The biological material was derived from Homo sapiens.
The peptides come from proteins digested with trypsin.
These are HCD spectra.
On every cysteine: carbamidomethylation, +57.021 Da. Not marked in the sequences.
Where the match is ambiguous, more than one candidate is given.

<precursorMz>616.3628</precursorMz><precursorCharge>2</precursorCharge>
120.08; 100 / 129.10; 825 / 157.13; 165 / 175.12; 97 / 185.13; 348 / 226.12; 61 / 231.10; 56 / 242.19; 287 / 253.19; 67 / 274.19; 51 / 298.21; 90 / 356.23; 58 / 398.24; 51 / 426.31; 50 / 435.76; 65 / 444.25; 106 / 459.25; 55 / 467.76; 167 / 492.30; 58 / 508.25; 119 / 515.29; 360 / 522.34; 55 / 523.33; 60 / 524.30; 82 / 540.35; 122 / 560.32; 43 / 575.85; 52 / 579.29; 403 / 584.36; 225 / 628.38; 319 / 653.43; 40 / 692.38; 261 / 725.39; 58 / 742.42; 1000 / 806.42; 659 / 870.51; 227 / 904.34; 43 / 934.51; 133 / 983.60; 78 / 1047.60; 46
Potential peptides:
  LALKNIASM(+15.99)VR, 99%
Calculated mass: 1230.7118 Da
Precursor error: -0.6 ppm
Intensity explained: 81%
Cleavages seen: 8 of 10
Source protein: Glycine N-methyltransferase (GNMT, Q14749)
Protein positions: 158-168
Protein's organism: Homo sapiens
Order not shown by the fragments: L1-A2, S8-M9
Labelled peaks:
mz,ion
175.12,y1
274.19,y2
508.25,y4
579.29,y5
692.38,y6
806.42,y7
934.51,y8
467.76,y8++
1047.60,y9
524.30,y9++
185.13,b2
298.21,b3
426.31,b4
540.35,b5
653.43,b6
444.25,y4-CH4SO
628.38,y6-CH4SO
742.42,y7-CH4SO
870.51,y8-CH4SO
435.76,y8-CH4SO++
459.25,y8-NH3++
983.60,y9-CH4SO
492.30,y9-CH4SO++
515.29,y9-H2O++
522.34,b5-H2O
523.33,b5-NH3
157.13,a2
584.36,precursor-CH4SO++
242.19,internal-LK
356.23,internal-LKN